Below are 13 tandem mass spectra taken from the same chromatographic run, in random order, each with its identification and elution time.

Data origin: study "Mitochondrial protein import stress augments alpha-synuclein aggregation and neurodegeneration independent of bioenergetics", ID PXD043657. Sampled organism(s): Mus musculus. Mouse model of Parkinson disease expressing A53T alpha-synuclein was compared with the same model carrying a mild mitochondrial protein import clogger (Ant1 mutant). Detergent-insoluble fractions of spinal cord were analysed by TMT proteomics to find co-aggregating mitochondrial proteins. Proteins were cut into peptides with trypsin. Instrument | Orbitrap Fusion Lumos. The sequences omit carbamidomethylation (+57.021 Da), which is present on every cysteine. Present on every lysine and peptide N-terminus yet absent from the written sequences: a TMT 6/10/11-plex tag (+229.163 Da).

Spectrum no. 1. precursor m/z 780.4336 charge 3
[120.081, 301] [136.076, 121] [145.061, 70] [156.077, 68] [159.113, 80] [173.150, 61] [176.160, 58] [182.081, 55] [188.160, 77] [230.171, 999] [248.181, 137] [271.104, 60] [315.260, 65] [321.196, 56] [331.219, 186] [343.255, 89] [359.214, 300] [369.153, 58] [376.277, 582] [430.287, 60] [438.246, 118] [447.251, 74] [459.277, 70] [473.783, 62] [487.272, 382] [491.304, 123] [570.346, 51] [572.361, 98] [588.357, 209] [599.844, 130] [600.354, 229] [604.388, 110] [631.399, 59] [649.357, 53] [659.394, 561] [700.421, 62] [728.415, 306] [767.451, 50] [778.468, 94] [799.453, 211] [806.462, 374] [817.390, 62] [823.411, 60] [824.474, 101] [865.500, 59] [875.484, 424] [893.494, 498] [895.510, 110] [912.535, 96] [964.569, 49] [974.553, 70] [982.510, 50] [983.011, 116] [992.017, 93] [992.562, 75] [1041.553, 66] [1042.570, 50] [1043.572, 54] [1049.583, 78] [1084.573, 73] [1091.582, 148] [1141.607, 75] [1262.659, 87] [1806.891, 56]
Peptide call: EQLQALNDRFAGYIDK
Certainty: almost certain
Annotated peaks:
y1: 376.277
y2: 491.304
y3: 604.388
y4: 767.451
y5: 824.474
y6: 895.510
y7: 1042.570
y8^2: 599.844
b1: 359.214
b2: 487.272
b3: 600.354
b4: 728.415
b5: 799.453
b6: 912.535
b8: 1141.607
b9^2: 649.357
b15^2: 982.510
y5-H2O: 806.462
a1: 331.219
a2: 459.277
a3: 572.361
a4: 700.421
Imm-F: 120.081
Imm-Y: 136.076
tag ion: 230.171
b15^2 isotope: 983.011
y7 isotope: 1043.572
tR = 100.3 min

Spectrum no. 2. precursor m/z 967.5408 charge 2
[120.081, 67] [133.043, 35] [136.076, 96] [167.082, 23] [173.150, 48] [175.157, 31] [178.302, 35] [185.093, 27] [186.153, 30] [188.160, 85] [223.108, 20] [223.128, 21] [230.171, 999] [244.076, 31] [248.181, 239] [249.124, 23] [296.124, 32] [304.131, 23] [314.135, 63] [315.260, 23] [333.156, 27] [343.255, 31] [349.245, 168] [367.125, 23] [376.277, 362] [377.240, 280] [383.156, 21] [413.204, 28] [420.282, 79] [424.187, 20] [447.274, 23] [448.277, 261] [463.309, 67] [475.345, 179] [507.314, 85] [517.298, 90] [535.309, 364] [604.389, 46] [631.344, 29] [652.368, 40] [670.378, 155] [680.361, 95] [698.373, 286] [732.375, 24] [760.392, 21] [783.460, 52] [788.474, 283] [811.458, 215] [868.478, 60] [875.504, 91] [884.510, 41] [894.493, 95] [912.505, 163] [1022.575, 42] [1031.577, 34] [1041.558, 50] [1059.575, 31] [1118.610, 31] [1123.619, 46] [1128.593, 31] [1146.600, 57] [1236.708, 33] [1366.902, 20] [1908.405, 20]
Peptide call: FASYLTFSPSEVK
Certainty: almost certain
Annotated peaks:
y1: 376.277
y2: 475.345
y3: 604.389
y5: 788.474
y6: 875.504
y7: 1022.575
y8: 1123.619
y9: 1236.708
b1: 377.240
b2: 448.277
b3: 535.309
b4: 698.373
b5: 811.458
b6: 912.505
b7: 1059.575
b8: 1146.600
b3-H2O: 517.298
b4-H2O: 680.361
b6-H2O: 894.493
b7-H2O: 1041.558
b8-H2O: 1128.593
a1: 349.245
a2: 420.282
a3: 507.314
a4: 670.378
a5: 783.460
a6: 884.510
a7: 1031.577
a8: 1118.610
internal SP-H2O: 167.082
internal SP: 185.093
internal TF: 249.124
internal PSE-H2O: 296.124
internal PSE: 314.135
internal PSEV: 413.204
Imm-F: 120.081
Imm-Y: 136.076
tag ion: 230.171
tR = 108.7 min

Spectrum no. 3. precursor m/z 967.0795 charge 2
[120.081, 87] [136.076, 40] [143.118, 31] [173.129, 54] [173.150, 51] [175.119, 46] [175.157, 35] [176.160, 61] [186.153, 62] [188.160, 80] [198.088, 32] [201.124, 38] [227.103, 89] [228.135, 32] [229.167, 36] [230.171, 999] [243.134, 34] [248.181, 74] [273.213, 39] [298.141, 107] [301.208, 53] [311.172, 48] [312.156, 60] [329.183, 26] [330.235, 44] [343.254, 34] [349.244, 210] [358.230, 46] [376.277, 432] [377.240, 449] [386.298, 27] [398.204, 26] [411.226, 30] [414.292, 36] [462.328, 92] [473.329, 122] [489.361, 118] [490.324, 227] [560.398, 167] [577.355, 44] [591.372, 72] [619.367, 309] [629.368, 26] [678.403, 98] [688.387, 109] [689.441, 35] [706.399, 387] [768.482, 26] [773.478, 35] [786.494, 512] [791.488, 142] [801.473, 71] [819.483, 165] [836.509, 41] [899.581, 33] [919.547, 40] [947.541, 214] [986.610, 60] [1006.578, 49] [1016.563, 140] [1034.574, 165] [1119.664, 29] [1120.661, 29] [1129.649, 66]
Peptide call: FIESIQSIPEALK
Certainty: almost certain
Annotated peaks:
y1: 376.277
y2: 489.361
y3: 560.398
y4: 689.441
y5: 786.494
y6: 899.581
y7: 986.610
b1: 377.240
b2: 490.324
b3: 619.367
b4: 706.399
b5: 819.483
b6: 947.541
b7: 1034.574
y5-H2O: 768.482
b4-H2O: 688.387
b5-H2O: 801.473
b7-H2O: 1016.563
b8-H2O: 1129.649
a1: 349.244
a2: 462.328
a3: 591.372
a4: 678.403
a5: 791.488
a6: 919.547
a7: 1006.578
internal SI-CO: 173.129
internal SI: 201.124
internal PE: 227.103
internal IE: 243.134
internal PEA: 298.141
internal SIQ-H2O: 311.172
internal SIQ: 329.183
internal IPEA: 411.226
Imm-F: 120.081
tag ion: 230.171
tR = 118.5 min

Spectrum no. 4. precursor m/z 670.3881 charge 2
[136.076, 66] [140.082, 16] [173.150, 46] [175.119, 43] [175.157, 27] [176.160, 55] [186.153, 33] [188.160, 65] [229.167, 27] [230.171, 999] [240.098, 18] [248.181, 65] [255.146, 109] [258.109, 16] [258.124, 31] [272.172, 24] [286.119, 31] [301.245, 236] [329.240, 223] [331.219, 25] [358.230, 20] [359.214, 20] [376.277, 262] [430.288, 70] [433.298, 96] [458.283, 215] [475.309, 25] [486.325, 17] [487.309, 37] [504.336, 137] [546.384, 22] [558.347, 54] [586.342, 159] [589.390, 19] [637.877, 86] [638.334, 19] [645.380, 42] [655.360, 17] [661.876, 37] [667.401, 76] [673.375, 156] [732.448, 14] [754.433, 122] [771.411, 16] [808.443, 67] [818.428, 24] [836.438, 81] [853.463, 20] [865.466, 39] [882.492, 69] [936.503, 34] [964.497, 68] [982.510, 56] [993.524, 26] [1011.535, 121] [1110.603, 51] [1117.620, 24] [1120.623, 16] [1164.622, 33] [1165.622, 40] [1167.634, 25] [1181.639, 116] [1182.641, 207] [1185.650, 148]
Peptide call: VEQSYQK
Certainty: almost certain
Annotated peaks:
y1: 376.277
y2: 504.336
y3: 667.401
y4: 754.433
y5: 882.492
y6: 1011.535
b1: 329.240
b2: 458.283
b3: 586.342
b4: 673.375
b5: 836.438
b6: 964.497
y2-H2O: 486.325
y2-NH3: 487.309
y5-NH3: 865.466
y6-H2O: 993.524
b4-H2O: 655.360
b5-H2O: 818.428
a1: 301.245
a2: 430.288
a3: 558.347
a4: 645.380
a5: 808.443
a6: 936.503
p-NH3^2: 661.876
internal EQ-H2O: 240.098
internal EQ: 258.109
Imm-Y: 136.076
tag ion: 230.171
tR = 45.8 min

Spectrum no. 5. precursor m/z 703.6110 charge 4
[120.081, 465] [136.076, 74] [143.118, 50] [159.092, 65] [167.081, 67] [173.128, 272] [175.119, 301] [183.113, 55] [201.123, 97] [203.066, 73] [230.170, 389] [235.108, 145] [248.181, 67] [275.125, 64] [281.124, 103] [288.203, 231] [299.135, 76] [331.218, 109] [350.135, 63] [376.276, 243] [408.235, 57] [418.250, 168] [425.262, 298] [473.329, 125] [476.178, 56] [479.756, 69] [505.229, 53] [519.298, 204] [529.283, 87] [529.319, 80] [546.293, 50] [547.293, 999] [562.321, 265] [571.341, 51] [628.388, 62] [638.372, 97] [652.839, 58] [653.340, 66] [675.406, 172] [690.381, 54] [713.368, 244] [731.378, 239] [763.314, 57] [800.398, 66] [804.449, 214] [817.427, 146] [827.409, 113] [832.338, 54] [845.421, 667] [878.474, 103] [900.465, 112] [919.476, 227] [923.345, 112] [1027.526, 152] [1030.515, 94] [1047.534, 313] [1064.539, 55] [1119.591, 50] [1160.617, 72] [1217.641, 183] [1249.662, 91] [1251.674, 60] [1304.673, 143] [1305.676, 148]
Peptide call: TSEPSNLSISDFSGIQDELHHLR
Certainty: almost certain
Annotated peaks:
y1: 175.119
y2: 288.203
y3: 425.262
y4: 562.321
y5: 675.406
y6: 804.449
y7: 919.476
y8: 1047.534
y9: 1160.617
y10: 1217.641
y11: 1304.673
y11^2: 652.839
y14^2: 827.409
b1: 331.218
b2: 418.250
b3: 547.293
b5: 731.378
b6: 845.421
y3-NH3: 408.235
y8-NH3: 1030.515
b3-H2O: 529.283
b5-H2O: 713.368
b8-H2O: 1027.526
a3: 519.298
a6: 817.427
internal LS-CO: 173.128
internal LS-H2O: 183.113
internal LS: 201.123
internal SD: 203.066
internal FS: 235.108
internal HH: 275.125
internal PSN-H2O: 281.124
internal PSN: 299.135
internal SDF: 350.135
Imm-F: 120.081
tag ion: 230.170
y11^2 isotope: 653.340
y11 isotope: 1305.676
Probable second peptide in the scan: LADVYQAELR, 2+, precursor 703.90. Ions: b3 529.319, b4 628.388, y7 878.474, y9 1064.539, b8 1119.591
tR = 103.9 min

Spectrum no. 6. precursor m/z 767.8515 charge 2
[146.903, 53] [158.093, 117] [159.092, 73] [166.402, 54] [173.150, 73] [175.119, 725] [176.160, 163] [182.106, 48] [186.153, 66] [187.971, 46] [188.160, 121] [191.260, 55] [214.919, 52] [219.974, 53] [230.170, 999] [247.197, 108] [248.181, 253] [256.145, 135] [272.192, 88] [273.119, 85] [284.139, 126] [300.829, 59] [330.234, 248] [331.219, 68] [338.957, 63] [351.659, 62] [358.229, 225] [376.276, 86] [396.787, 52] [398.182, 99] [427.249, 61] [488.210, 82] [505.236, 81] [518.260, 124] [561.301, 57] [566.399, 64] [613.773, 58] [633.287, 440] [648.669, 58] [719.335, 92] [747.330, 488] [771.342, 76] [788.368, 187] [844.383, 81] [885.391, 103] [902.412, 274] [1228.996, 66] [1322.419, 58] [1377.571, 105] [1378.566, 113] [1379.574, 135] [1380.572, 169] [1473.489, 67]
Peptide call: QCDNPWNTDR
Certainty: almost certain
Annotated peaks:
y1: 175.119
y4: 505.236
y6: 788.368
y7: 902.412
b1: 358.229
b2: 518.260
b3: 633.287
b4: 747.330
b5: 844.383
y1-NH3: 158.093
y2-NH3: 273.119
y4-NH3: 488.210
y6-NH3: 771.342
y7-NH3: 885.391
a1: 330.234
a4: 719.335
internal PW-CO: 256.145
internal PW: 284.139
internal NPW: 398.182
Imm-W: 159.092
tag ion: 230.170
tR = 47.0 min

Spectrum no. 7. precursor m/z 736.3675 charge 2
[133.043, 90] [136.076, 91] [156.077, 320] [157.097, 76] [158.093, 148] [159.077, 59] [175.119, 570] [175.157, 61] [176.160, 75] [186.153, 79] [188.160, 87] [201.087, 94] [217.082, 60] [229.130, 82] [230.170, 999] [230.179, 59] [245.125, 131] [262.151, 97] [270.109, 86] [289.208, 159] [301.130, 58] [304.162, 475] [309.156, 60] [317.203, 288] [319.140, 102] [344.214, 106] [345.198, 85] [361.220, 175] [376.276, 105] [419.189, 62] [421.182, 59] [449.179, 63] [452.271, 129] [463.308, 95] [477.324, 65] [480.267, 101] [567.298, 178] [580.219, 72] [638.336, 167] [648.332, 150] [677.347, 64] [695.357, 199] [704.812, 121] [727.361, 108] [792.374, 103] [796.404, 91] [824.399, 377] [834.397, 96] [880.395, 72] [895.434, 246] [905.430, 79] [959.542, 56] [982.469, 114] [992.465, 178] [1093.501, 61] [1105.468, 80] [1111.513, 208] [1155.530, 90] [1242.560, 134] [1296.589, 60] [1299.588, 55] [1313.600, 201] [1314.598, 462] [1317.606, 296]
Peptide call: SYSAGEASEVSR
Certainty: almost certain
Annotated peaks:
y1: 175.119
y2: 262.151
y3: 361.220
y6: 648.332
y8: 834.397
y9: 905.430
y10: 992.465
y11: 1155.530
b1: 317.203
b2: 480.267
b3: 567.298
b4: 638.336
b5: 695.357
b6: 824.399
b7: 895.434
b8: 982.469
b9: 1111.513
y1-NH3: 158.093
y2-NH3: 245.125
b5-H2O: 677.347
b9-H2O: 1093.501
a1: 289.208
a2: 452.271
a6: 796.404
p-H2O^2: 727.361
internal SA: 159.077
internal EA: 201.087
internal SE: 217.082
Imm-Y: 136.076
tag ion: 230.170
tR = 36.0 min

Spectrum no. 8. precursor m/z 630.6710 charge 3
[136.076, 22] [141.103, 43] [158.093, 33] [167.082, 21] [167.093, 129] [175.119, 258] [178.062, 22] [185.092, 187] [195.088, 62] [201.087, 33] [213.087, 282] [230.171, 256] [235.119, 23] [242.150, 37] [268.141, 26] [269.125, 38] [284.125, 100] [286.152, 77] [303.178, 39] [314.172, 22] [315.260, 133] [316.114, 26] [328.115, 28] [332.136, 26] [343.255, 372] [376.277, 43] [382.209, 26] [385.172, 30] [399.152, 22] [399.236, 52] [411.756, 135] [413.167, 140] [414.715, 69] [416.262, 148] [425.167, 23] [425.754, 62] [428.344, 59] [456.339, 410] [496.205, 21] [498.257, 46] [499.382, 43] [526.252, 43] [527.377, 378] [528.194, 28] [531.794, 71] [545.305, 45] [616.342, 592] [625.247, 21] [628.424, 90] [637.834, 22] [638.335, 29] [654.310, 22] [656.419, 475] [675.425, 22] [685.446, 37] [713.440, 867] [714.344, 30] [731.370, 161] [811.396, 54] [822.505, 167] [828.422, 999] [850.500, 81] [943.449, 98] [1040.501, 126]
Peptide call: LLAEGHPDPDAELQR
Certainty: almost certain
Annotated peaks:
y1: 175.119
y2: 303.178
y3: 416.262
y4: 545.305
y5: 616.342
y6: 731.370
y7: 828.422
y7^2: 414.715
y8: 943.449
y9: 1040.501
b1: 343.255
b2: 456.339
b3: 527.377
b4: 656.419
b5: 713.440
b6: 850.500
b6^2: 425.754
b8^2: 531.794
b10^2: 637.834
y1-NH3: 158.093
y2-NH3: 286.152
y3-NH3: 399.236
y6-NH3: 714.344
y7-NH3: 811.396
a1: 315.260
a2: 428.344
a3: 499.382
a4: 628.424
a5: 685.446
a6: 822.505
internal GH-CO: 167.093
internal PD-CO: 185.092
internal GH: 195.088
internal AE: 201.087
internal PD: 213.087
internal HP: 235.119
internal LQ: 242.150
internal PDA: 284.125
internal LAE: 314.172
internal DAE: 316.114
internal DPD: 328.115
internal DPDA: 399.152
internal PDAE: 413.167
internal PDPD: 425.167
internal PDPDA: 496.205
internal PDAEL: 526.252
internal PDPDAE: 625.247
internal PDAELQ: 654.310
tag ion: 230.171
b10^2 isotope: 638.335
tR = 79.9 min

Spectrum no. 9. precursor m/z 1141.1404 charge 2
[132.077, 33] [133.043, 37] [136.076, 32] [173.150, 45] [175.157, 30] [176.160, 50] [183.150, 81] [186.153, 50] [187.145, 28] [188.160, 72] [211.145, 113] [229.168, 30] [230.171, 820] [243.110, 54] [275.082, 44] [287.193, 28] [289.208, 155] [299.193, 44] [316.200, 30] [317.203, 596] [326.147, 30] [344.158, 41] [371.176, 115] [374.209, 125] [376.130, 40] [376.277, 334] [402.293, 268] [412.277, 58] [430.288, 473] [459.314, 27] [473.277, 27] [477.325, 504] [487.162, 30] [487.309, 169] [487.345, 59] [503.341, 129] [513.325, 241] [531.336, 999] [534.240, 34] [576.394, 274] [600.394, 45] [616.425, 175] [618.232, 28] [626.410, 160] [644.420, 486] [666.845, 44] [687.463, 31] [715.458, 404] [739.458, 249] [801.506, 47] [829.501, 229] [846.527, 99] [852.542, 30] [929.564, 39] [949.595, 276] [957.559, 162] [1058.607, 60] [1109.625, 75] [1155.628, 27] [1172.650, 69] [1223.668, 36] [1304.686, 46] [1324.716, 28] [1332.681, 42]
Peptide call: SITIANQTNCPLYVTK
Certainty: almost certain
Annotated peaks:
y1: 376.277
y2: 477.325
y3: 576.394
y4: 739.458
y5: 852.542
y6: 949.595
y7: 1109.625
y8: 1223.668
y9: 1324.716
b1: 317.203
b2: 430.288
b3: 531.336
b4: 644.420
b5: 715.458
b6: 829.501
b7: 957.559
b8: 1058.607
b9: 1172.650
b10: 1332.681
y2-H2O: 459.314
b2-H2O: 412.277
b3-H2O: 513.325
b4-H2O: 626.410
b9-NH3: 1155.628
a1: 289.208
a2: 402.293
a3: 503.341
a4: 616.425
a5: 687.463
a6: 801.506
a7: 929.564
a10: 1304.686
internal PL-CO: 183.150
internal PL: 211.145
internal NQ: 243.110
internal NC: 275.082
internal NQT-H2O: 326.147
internal NQT: 344.158
internal CPL: 371.176
internal PLY: 374.209
internal TNC: 376.130
internal PLYV: 473.277
internal CPLY: 534.240
Imm-C(cam): 133.043
Imm-Y: 136.076
tag ion: 230.171
tR = 87.6 min

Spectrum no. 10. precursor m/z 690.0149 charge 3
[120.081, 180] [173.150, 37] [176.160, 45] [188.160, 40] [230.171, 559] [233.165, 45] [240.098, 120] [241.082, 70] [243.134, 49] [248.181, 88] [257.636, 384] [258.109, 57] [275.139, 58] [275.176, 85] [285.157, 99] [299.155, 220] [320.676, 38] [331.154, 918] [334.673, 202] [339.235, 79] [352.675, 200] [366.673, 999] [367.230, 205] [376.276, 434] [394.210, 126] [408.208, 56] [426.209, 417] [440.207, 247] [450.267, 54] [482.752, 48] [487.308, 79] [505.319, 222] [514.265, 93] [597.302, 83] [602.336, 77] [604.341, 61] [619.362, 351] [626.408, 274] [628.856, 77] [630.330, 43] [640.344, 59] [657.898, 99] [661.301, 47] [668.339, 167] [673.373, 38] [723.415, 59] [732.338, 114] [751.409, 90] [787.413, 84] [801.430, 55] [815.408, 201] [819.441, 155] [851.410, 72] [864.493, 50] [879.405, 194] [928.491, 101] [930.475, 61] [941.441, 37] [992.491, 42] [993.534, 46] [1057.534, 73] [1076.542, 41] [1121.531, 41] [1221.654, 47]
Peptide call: HM(ox)M(ox)AFIEQEANEK
Certainty: almost certain
Annotated peaks:
y1: 376.276
y2: 505.319
y3: 619.362
y5: 819.441
y7: 1076.542
y12^2: 851.410
b1: 367.230
b2: 514.265
b2^2: 257.636
b3: 661.301
b3^2: 331.154
b4: 732.338
b4^2: 366.673
b5: 879.405
b5^2: 440.207
b6: 992.491
b7: 1121.531
y2-H2O: 487.308
y3-NH3: 602.336
y4-NH3: 673.373
y5-H2O: 801.430
y6-NH3: 930.475
b2-CH4SO: 450.267
b3-CH4SO: 597.302
b4-CH4SO: 668.339
b5-CH4SO: 815.408
b6-CH4SO: 928.491
b7-CH4SO: 1057.534
a1: 339.235
internal EQ-H2O: 240.098
internal IE: 243.134
internal EQ: 258.109
Imm-F: 120.081
tag ion: 230.171
tR = 59.2 min

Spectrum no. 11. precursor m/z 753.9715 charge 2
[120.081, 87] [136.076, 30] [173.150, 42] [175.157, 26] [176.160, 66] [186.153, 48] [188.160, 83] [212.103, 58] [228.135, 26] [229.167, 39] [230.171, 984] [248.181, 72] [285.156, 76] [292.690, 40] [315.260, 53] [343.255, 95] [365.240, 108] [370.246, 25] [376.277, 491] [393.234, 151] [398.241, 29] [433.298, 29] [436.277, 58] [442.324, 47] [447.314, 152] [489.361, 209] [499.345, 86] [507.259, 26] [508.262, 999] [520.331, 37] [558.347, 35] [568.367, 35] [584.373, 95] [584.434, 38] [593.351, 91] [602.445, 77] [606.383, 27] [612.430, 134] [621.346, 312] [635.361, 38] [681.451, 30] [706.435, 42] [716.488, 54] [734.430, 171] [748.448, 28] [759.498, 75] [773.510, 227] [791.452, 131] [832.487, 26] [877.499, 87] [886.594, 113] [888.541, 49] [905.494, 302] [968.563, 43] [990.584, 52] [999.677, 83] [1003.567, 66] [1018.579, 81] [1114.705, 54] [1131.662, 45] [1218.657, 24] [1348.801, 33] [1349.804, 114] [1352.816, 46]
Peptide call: YDIIGNILK
Certainty: almost certain
Annotated peaks:
y1: 376.277
y2: 489.361
y3: 602.445
y4: 716.488
y5: 773.510
y6: 886.594
y7: 999.677
y8: 1114.705
b1: 393.234
b2: 508.262
b3: 621.346
b4: 734.430
b5: 791.452
b6: 905.494
b7: 1018.579
b8: 1131.662
y3-H2O: 584.434
a1: 365.240
a3: 593.351
a4: 706.435
a6: 877.499
a7: 990.584
internal NI: 228.135
internal IGN: 285.156
internal IIGN: 398.241
Imm-Y: 136.076
tag ion: 230.171
tR = 109.1 min

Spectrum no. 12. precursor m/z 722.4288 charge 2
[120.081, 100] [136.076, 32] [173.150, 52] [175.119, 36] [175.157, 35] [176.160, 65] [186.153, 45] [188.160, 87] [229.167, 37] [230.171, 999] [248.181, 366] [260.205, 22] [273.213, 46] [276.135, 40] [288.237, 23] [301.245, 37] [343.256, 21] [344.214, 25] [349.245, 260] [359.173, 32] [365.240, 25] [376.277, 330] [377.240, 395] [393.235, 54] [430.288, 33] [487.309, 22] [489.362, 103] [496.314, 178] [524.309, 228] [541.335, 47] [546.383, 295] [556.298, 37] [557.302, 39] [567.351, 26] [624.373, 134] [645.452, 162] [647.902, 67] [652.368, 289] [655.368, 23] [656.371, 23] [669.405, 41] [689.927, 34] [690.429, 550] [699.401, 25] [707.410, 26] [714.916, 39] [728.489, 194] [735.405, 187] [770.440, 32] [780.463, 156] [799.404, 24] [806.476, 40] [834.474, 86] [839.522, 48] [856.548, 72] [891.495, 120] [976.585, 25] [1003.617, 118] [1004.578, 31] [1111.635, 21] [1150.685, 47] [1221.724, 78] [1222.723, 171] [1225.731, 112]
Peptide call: FFQM(ox)VGLK
Certainty: almost certain
Annotated peaks:
y1: 376.277
y2: 489.362
y3: 546.383
y4: 645.452
b1: 377.240
b2: 524.309
b3: 652.368
b4: 799.404
y5-CH4SO: 728.489
y6-CH4SO: 856.548
y7-CH4SO: 1003.617
b4-CH4SO: 735.405
b5-CH4SO: 834.474
b6-CH4SO: 891.495
b7-CH4SO: 1004.578
a1: 349.245
a2: 496.314
a3: 624.373
p-CH4SO^2: 690.429
Imm-F: 120.081
tag ion: 230.171
tR = 95.7 min

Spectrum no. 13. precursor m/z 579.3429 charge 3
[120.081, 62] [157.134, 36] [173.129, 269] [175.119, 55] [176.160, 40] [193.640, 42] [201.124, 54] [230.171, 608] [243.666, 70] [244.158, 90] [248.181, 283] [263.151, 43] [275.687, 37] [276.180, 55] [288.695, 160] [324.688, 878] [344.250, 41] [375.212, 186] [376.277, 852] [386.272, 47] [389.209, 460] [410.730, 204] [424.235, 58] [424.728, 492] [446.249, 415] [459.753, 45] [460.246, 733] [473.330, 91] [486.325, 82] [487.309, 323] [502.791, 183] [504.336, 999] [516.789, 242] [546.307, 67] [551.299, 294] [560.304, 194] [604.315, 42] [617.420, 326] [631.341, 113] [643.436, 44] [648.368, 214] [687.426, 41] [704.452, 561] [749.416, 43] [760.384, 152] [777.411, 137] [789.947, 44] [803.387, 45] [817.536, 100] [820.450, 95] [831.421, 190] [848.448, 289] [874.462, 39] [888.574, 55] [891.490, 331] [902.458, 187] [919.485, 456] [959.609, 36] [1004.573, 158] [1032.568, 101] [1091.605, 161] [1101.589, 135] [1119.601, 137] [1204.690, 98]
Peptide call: RFDEAALSIQK
Certainty: almost certain
Annotated peaks:
y1: 376.277
y2: 504.336
y3: 617.420
y4: 704.452
y5: 817.536
y6: 888.574
y7: 959.609
b1: 386.272
b1^2: 193.640
b3: 648.368
b3^2: 324.688
b4: 777.411
b4^2: 389.209
b5: 848.448
b5^2: 424.728
b6: 919.485
b6^2: 460.246
b7: 1032.568
b7^2: 516.789
b8: 1119.601
b8^2: 560.304
y2-H2O: 486.325
y2-NH3: 487.309
y2-NH3^2: 244.158
y4-NH3: 687.426
b3-NH3: 631.341
b4-NH3: 760.384
b5-NH3: 831.421
b6-NH3: 902.458
b8-H2O: 1101.589
b8-H2O^2: 551.299
a4: 749.416
a5: 820.450
a6: 891.490
a7: 1004.573
a8: 1091.605
internal LS-CO: 173.129
internal LS: 201.124
Imm-F: 120.081
tag ion: 230.171
tR = 83.5 min